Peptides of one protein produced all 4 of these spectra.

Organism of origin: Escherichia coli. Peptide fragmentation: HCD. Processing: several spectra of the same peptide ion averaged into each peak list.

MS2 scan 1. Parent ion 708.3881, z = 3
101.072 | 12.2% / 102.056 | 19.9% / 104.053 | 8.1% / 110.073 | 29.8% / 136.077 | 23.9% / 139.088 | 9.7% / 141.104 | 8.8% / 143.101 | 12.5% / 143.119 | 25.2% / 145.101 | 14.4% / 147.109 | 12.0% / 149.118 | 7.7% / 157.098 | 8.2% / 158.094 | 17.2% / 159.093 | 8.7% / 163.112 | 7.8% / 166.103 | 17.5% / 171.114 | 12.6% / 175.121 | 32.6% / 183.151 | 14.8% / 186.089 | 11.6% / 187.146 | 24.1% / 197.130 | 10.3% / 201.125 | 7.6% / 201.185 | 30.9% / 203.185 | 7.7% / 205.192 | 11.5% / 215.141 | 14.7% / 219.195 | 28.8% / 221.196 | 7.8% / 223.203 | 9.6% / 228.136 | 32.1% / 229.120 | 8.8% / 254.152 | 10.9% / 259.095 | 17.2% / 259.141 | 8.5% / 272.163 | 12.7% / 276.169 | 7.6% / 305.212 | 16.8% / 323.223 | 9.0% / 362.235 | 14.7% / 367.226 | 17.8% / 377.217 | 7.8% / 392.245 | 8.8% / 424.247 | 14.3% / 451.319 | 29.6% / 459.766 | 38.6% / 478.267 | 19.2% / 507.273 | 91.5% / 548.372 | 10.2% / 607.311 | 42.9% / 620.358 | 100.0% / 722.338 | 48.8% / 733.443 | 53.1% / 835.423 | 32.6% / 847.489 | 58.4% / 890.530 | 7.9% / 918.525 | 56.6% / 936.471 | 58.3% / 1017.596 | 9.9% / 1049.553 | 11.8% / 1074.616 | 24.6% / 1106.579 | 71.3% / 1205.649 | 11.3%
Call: [iTRAQ8plex]-SDILNAVGITLDETTTR
Posterior probability: 99%
Identified fragments:
101.072 | 12.2% "?" / 102.056 | 19.9% "immonium E" / 104.053 | 8.1% "?" / 110.073 | 29.8% "?" / 136.077 | 23.9% "?" / 139.088 | 9.7% "?" / 141.104 | 8.8% "?" / 143.101 | 12.5% "?" / 143.119 | 25.2% "internal AV-28" / 145.101 | 14.4% "?" / 147.109 | 12.0% "?" / 149.118 | 7.7% "?" / 157.098 | 8.2% "internal VG" / 158.094 | 17.2% "y1-17" / 159.093 | 8.7% "?" / 163.112 | 7.8% "?" / 166.103 | 17.5% "?" / 171.114 | 12.6% "internal AV" / 175.121 | 32.6% "y1" / 183.151 | 14.8% "?" / 186.089 | 11.6% "internal NA" / 187.146 | 24.1% "internal IT-28" / 197.130 | 10.3% "internal IT-18" / 201.125 | 7.6% "internal DI-28" / 201.185 | 30.9% "?" / 203.185 | 7.7% "?" / 205.192 | 11.5% "?" / 215.141 | 14.7% "internal IT" / 219.195 | 28.8% "?" / 221.196 | 7.8% "?" / 223.203 | 9.6% "?" / 228.136 | 32.1% "internal LN" / 229.120 | 8.8% "internal DI" / 254.152 | 10.9% "internal GIT-18" / 259.095 | 17.2% "?" / 259.141 | 8.5% "y2-17" / 272.163 | 12.7% "internal GIT" / 276.169 | 7.6% "y2" / 305.212 | 16.8% "intact tag" / 323.223 | 9.0% "?" / 362.235 | 14.7% "?" / 367.226 | 17.8% "?" / 377.217 | 7.8% "y3" / 392.245 | 8.8% "b1" / 424.247 | 14.3% "?" / 451.319 | 29.6% "?" / 459.766 | 38.6% "?" / 478.267 | 19.2% "y4" / 507.273 | 91.5% "b2" / 548.372 | 10.2% "?" / 607.311 | 42.9% "y5" / 620.358 | 100.0% "b3" / 722.338 | 48.8% "y6" / 733.443 | 53.1% "b4" / 835.423 | 32.6% "y7" / 847.489 | 58.4% "b5" / 890.530 | 7.9% "a6" / 918.525 | 56.6% "b6" / 936.471 | 58.3% "y8" / 1017.596 | 9.9% "b7" / 1049.553 | 11.8% "y9" / 1074.616 | 24.6% "b8" / 1106.579 | 71.3% "y10" / 1205.649 | 11.3% "y11"

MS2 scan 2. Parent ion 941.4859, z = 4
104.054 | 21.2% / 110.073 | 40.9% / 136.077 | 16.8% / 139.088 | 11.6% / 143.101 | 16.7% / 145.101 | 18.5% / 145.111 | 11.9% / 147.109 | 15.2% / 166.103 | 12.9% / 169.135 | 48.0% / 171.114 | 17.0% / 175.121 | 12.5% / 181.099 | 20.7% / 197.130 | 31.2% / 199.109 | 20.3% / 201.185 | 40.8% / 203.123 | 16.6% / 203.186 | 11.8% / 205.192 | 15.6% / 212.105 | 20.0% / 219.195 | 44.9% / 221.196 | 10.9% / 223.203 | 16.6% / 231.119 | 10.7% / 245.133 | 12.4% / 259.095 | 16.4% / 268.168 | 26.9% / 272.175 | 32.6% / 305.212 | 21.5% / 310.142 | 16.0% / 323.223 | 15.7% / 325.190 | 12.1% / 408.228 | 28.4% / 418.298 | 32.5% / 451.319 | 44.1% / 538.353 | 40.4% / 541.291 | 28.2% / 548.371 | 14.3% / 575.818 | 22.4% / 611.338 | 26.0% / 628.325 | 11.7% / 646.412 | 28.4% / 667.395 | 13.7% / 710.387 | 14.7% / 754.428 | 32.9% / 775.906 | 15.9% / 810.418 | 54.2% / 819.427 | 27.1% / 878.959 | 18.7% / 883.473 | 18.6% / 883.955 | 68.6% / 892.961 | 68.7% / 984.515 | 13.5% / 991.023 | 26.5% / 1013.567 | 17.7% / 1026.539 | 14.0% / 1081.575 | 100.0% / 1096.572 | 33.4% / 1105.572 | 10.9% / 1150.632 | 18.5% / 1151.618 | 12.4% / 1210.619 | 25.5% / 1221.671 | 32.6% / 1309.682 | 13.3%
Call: [iTRAQ8plex]-LIDYGFHAPTMSFPVAGTLMVEPTESESK[iTRAQ8plex]
Posterior probability: 99%
Identified fragments:
104.054 | 21.2% "immonium M" / 110.073 | 40.9% "immonium H" / 136.077 | 16.8% "immonium Y" / 139.088 | 11.6% "?" / 143.101 | 16.7% "?" / 145.101 | 18.5% "?" / 145.111 | 11.9% "?" / 147.109 | 15.2% "?" / 166.103 | 12.9% "?" / 169.135 | 48.0% "internal PV-28" / 171.114 | 17.0% "internal VA" / 175.121 | 12.5% "?" / 181.099 | 20.7% "internal PT-18" / 197.130 | 31.2% "internal PV" / 199.109 | 20.3% "internal PT" / 201.185 | 40.8% "?" / 203.123 | 16.6% "internal MV-28" / 203.186 | 11.8% "?" / 205.192 | 15.6% "?" / 212.105 | 20.0% "?" / 219.195 | 44.9% "?" / 221.196 | 10.9% "?" / 223.203 | 16.6% "?" / 231.119 | 10.7% "internal MV" / 245.133 | 12.4% "internal FP" / 259.095 | 16.4% "?" / 268.168 | 26.9% "internal PVA" / 272.175 | 32.6% "?" / 305.212 | 21.5% "intact tag" / 310.142 | 16.0% "?" / 323.223 | 15.7% "?" / 325.190 | 12.1% "internal PVAG" / 408.228 | 28.4% "?" / 418.298 | 32.5% "b1" / 451.319 | 44.1% "y1" / 538.353 | 40.4% "y2" / 541.291 | 28.2% "y7(2+)" / 548.371 | 14.3% "?" / 575.818 | 22.4% "b7(2+)" / 611.338 | 26.0% "b8(2+)" / 628.325 | 11.7% "?" / 646.412 | 28.4% "b3" / 667.395 | 13.7% "y3" / 710.387 | 14.7% "b10(2+)" / 754.428 | 32.9% "y4" / 775.906 | 15.9% "b11(2+)" / 810.418 | 54.2% "b12-18(2+)" / 819.427 | 27.1% "b12(2+)" / 878.959 | 18.7% "?" / 883.473 | 18.6% "y5" / 883.955 | 68.6% "b13-18(2+)" / 892.961 | 68.7% "b13(2+)" / 984.515 | 13.5% "y6" / 991.023 | 26.5% "b15(2+)" / 1013.567 | 17.7% "b6" / 1026.539 | 14.0% "b16(2+)" / 1081.575 | 100.0% "y7" / 1096.572 | 33.4% "b18-18(2+)" / 1105.572 | 10.9% "b18(2+)" / 1150.632 | 18.5% "b7" / 1151.618 | 12.4% "b7 isotope" / 1210.619 | 25.5% "y8" / 1221.671 | 32.6% "b8" / 1309.682 | 13.3% "y9"

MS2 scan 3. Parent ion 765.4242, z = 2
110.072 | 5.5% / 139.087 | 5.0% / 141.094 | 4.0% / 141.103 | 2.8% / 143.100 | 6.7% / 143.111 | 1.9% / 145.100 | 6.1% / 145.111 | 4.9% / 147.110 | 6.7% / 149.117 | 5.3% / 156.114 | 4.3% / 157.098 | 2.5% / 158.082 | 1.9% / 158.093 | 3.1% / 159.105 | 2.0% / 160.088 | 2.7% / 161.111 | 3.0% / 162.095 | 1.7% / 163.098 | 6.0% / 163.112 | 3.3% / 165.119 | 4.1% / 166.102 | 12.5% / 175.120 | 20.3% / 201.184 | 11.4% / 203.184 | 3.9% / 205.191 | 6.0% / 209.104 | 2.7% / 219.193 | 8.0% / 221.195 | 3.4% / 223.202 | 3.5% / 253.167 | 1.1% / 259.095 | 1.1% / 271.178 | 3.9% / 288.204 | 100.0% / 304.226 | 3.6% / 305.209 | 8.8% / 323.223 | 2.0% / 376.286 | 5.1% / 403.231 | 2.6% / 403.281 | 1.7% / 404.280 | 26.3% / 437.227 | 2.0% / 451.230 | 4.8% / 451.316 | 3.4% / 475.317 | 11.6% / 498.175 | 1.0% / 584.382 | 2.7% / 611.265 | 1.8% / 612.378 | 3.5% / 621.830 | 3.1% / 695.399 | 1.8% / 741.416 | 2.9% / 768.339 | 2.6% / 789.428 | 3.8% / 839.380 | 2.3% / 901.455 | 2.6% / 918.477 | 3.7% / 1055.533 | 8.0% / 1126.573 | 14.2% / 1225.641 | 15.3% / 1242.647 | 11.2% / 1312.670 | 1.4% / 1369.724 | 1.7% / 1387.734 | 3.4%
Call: [iTRAQ8plex]-VAHEC[Carbamidomethyl]ILDIR
Posterior probability: 99%
Identified fragments:
110.072 | 5.5% "immonium H" / 139.087 | 5.0% "?" / 141.094 | 4.0% "?" / 141.103 | 2.8% "?" / 143.100 | 6.7% "?" / 143.111 | 1.9% "?" / 145.100 | 6.1% "?" / 145.111 | 4.9% "?" / 147.110 | 6.7% "?" / 149.117 | 5.3% "?" / 156.114 | 4.3% "?" / 157.098 | 2.5% "?" / 158.082 | 1.9% "?" / 158.093 | 3.1% "y1-17" / 159.105 | 2.0% "?" / 160.088 | 2.7% "?" / 161.111 | 3.0% "?" / 162.095 | 1.7% "?" / 163.098 | 6.0% "?" / 163.112 | 3.3% "?" / 165.119 | 4.1% "?" / 166.102 | 12.5% "?" / 175.120 | 20.3% "y1" / 201.184 | 11.4% "?" / 203.184 | 3.9% "?" / 205.191 | 6.0% "?" / 209.104 | 2.7% "internal AH" / 219.193 | 8.0% "?" / 221.195 | 3.4% "?" / 223.202 | 3.5% "?" / 253.167 | 1.1% "?" / 259.095 | 1.1% "?" / 271.178 | 3.9% "y2-17" / 288.204 | 100.0% "y2" / 304.226 | 3.6% "?" / 305.209 | 8.8% "intact tag" / 323.223 | 2.0% "?" / 376.286 | 5.1% "a1" / 403.231 | 2.6% "y3" / 403.281 | 1.7% "?" / 404.280 | 26.3% "b1" / 437.227 | 2.0% "?" / 451.230 | 4.8% "b5(2+)" / 451.316 | 3.4% "?" / 475.317 | 11.6% "b2" / 498.175 | 1.0% "internal AHEC[Carbamidomethyl]" / 584.382 | 2.7% "a3" / 611.265 | 1.8% "?" / 612.378 | 3.5% "b3" / 621.830 | 3.1% "b8(2+)" / 695.399 | 1.8% "?" / 741.416 | 2.9% "b4" / 768.339 | 2.6% "?" / 789.428 | 3.8% "y6" / 839.380 | 2.3% "?" / 901.455 | 2.6% "b5" / 918.477 | 3.7% "y7" / 1055.533 | 8.0% "y8" / 1126.573 | 14.2% "y9" / 1225.641 | 15.3% "?" / 1242.647 | 11.2% "b8" / 1312.670 | 1.4% "?" / 1369.724 | 1.7% "?" / 1387.734 | 3.4% "?"

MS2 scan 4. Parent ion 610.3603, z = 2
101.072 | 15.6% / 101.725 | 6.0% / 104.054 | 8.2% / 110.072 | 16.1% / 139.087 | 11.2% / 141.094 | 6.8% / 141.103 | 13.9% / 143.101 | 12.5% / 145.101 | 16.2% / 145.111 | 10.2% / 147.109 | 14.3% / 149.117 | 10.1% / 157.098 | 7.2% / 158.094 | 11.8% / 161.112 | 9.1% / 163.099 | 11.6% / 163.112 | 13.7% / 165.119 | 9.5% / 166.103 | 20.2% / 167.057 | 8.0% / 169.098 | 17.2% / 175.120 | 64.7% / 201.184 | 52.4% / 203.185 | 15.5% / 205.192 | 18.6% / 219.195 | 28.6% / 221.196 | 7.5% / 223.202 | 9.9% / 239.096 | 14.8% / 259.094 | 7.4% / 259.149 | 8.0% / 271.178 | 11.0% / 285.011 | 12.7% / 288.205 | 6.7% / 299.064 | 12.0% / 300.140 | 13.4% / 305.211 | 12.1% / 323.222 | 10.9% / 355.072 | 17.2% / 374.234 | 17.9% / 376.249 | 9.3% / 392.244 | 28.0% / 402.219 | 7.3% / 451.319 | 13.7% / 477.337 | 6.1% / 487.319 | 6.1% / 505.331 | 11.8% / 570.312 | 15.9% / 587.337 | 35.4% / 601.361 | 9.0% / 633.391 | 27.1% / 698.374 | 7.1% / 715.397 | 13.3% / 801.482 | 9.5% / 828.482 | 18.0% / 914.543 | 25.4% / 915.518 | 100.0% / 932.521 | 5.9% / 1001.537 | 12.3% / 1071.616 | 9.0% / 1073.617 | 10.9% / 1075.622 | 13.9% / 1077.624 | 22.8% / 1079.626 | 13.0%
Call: [iTRAQ8plex]-SIQPAMLR
Posterior probability: 99%
Identified fragments:
101.072 | 15.6% "immonium Q" / 101.725 | 6.0% "?" / 104.054 | 8.2% "immonium M" / 110.072 | 16.1% "?" / 139.087 | 11.2% "?" / 141.094 | 6.8% "?" / 141.103 | 13.9% "internal PA-28" / 143.101 | 12.5% "?" / 145.101 | 16.2% "?" / 145.111 | 10.2% "?" / 147.109 | 14.3% "?" / 149.117 | 10.1% "?" / 157.098 | 7.2% "?" / 158.094 | 11.8% "y1-17" / 161.112 | 9.1% "?" / 163.099 | 11.6% "?" / 163.112 | 13.7% "?" / 165.119 | 9.5% "?" / 166.103 | 20.2% "?" / 167.057 | 8.0% "?" / 169.098 | 17.2% "internal PA" / 175.120 | 64.7% "y1" / 201.184 | 52.4% "?" / 203.185 | 15.5% "?" / 205.192 | 18.6% "?" / 219.195 | 28.6% "?" / 221.196 | 7.5% "?" / 223.202 | 9.9% "?" / 239.096 | 14.8% "?" / 259.094 | 7.4% "?" / 259.149 | 8.0% "?" / 271.178 | 11.0% "y2-17" / 285.011 | 12.7% "?" / 288.205 | 6.7% "y2" / 299.064 | 12.0% "?" / 300.140 | 13.4% "internal PAM" / 305.211 | 12.1% "intact tag" / 323.222 | 10.9% "?" / 355.072 | 17.2% "?" / 374.234 | 17.9% "?" / 376.249 | 9.3% "?" / 392.244 | 28.0% "b1" / 402.219 | 7.3% "y3-17" / 451.319 | 13.7% "?" / 477.337 | 6.1% "a2" / 487.319 | 6.1% "b2-18" / 505.331 | 11.8% "b2" / 570.312 | 15.9% "y5-17" / 587.337 | 35.4% "y5" / 601.361 | 9.0% "precursor-18(2+)" / 633.391 | 27.1% "b3" / 698.374 | 7.1% "y6-17" / 715.397 | 13.3% "y6" / 801.482 | 9.5% "b5" / 828.482 | 18.0% "y7" / 914.543 | 25.4% "?" / 915.518 | 100.0% "?" / 932.521 | 5.9% "b6" / 1001.537 | 12.3% "?" / 1071.616 | 9.0% "?" / 1073.617 | 10.9% "?" / 1075.622 | 13.9% "?" / 1077.624 | 22.8% "?" / 1079.626 | 13.0% "?"

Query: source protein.
Glycine dehydrogenase (decarboxylating) (gcvP, P33195).

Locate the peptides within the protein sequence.
SDILNAVGITLDETTTR (414-430), SIQPAMLR (462-469), VAHECILDIR (811-820), LIDYGFHAPTMSFPVAGTLMVEPTESESK (837-865).

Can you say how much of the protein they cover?
64 of 957 residues (7%).